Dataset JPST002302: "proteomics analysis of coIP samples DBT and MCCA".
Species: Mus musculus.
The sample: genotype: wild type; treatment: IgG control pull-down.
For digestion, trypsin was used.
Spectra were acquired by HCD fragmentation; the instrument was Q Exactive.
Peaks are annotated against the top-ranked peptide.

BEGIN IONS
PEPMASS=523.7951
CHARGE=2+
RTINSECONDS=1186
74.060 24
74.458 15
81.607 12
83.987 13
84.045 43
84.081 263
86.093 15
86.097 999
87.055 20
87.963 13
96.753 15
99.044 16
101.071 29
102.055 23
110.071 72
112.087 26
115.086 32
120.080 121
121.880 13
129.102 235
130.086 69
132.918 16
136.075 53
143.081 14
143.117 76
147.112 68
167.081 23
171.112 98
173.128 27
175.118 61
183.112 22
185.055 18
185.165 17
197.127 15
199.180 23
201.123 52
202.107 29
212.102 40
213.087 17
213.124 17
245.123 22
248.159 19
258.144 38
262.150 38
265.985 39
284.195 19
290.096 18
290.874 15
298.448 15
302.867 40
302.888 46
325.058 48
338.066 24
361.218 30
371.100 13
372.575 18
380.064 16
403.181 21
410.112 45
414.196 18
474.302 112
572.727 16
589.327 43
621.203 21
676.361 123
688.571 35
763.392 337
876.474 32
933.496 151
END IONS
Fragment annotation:
- 175.12: y1
- 262.15: y2
- 361.22: y3
- 474.30: y4
- 589.33: y5
- 676.36: y6
- 763.39: y7
- 876.47: y8
- 933.50: y9
- 171.11: b2
- 284.20: b3
- 245.12: y2-NH3
- 143.12: a2
- 173.13: LS-CO internal
- 183.11: LS-H2O internal
- 201.12: LS internal
- 258.14: GLS internal
- 290.10: SSD internal
- 403.18: LSSD internal
- 86.10: immonium L/I
- 112.09: immonium R-NH3
Ranking:
1) LGLSSDLVSR, probability 99%
Chemical formula: C44H79N13O16
Precursor mass error: -1.1 ppm
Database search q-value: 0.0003
Protein match: Protein mono-ADP-ribosyltransferase PARP12 (Parp12, Q8BZ20)
Observed mass: 1045.576 Da
Order taken from the database: none